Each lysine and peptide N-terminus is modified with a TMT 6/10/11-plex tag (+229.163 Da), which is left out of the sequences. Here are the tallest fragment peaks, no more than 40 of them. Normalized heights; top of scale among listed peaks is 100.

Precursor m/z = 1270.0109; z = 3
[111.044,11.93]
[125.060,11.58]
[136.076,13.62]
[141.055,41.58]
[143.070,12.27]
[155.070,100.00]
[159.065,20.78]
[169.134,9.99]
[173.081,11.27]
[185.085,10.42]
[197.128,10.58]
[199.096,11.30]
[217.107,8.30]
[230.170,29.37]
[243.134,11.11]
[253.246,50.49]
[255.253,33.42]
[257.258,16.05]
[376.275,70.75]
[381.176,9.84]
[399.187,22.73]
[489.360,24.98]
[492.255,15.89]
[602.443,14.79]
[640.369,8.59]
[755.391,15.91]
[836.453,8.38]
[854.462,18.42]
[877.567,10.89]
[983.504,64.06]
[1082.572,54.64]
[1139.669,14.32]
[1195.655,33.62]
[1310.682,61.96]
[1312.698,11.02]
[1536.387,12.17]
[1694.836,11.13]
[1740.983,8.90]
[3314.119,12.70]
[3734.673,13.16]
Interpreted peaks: {"imm(Y)": 136.076, "int. PV-CO": 169.134, "int. PV": 197.128, "cleaved tag": 230.170, "int. LE": 243.134, "y1+": 376.275, "int. DPVS": 399.187, "y2+": 489.360, "y3+": 602.443, "b5+": 755.391, "b6-H2O+": 836.453, "b6+": 854.462, "y5+": 877.567, "b7+": 983.504, "b8+": 1082.572, "y7+": 1139.669, "b9+": 1195.655, "b10+": 1310.682}
Shortlist: {"FGSFSVEVIDPVSDYLELLETVFDFQLIK": "90%"}
Chemical formula: C175[13C]8H277N33[15N]2O52
Calculated monoisotopic mass: 3807.0316 Da
Precursor mass error: -5.4 ppm
Matched intensity: 53%
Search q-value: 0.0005
Measured neutral mass: 3807.011 Da
Order not shown by the fragments: F1-S5, P11-V22, F23-D24, F25-Q26

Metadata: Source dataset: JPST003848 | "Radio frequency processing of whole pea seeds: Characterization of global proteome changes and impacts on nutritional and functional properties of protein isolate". The biological material was derived from Lathyrus oleraceus subsp. oleraceus. Proteolysis: trypsin. The peptides were measured on Q Exactive.